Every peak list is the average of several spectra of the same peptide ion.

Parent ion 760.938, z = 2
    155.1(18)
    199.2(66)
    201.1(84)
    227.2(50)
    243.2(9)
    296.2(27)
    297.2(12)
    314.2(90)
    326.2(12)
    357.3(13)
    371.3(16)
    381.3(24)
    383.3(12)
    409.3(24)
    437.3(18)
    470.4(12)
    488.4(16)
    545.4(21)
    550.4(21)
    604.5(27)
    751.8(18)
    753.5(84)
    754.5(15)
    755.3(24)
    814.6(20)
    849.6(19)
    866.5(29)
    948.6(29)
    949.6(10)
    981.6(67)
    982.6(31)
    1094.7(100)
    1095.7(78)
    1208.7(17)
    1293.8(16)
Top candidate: EALILDLHAVEAVK - very strong, 99%
Modifications: none
Matched intensity: 66%
Residues whose order the peaks leave open: E1-A2, H8-A9, V10-K14
Matched peaks:
201.1,b2
296.2,b3-H2O
314.2,b3
409.3,b4-H2O
545.4,y5
604.5,y11++
751.8,p-H2O++
753.5,y7
754.5,y7 iso1
849.6,y8-NH3
866.5,y8
948.6,a9
981.6,y9
982.6,y9 iso1
1094.7,y10
1095.7,y10 iso1

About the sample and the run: Sample species: Zea mays. Tandem mass spectra were obtained by HCD. Fragment tolerance: 0.5 m/z.